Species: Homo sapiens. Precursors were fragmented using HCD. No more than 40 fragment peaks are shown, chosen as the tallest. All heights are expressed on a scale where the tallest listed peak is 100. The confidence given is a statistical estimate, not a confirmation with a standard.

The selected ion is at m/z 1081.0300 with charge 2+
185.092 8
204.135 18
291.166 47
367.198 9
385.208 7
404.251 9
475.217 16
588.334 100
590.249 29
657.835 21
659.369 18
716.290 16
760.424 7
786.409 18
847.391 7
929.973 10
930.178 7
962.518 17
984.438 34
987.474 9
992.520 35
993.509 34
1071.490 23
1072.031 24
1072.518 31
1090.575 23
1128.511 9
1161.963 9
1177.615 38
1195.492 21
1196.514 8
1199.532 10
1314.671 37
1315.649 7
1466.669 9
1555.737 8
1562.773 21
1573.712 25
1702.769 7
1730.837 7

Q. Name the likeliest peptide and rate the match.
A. (pyro)-QSYLDSGIHSGATTTAPSLSGK
ID confidence: 0.99
Runners-up: nothing close

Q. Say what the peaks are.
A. 185.092 -> int PS, 204.135 -> y2, 291.166 -> y3, 385.208 -> int PSLS, 404.251 -> y4, 475.217 -> b4, 588.334 -> y6, 590.249 -> b5, 657.835 -> y14++, 659.369 -> y7, 716.290 -> b7-H2O, 760.424 -> y8, 786.409 -> y17++, 847.391 -> b8, 962.518 -> y10, 984.438 -> b9, 1071.490 -> b10, 1072.031 -> p-H2O++, 1072.518 -> p-NH3++, 1090.575 -> y12, 1128.511 -> b11, 1177.615 -> y13, 1199.532 -> b12, 1314.671 -> y14, 1573.712 -> b16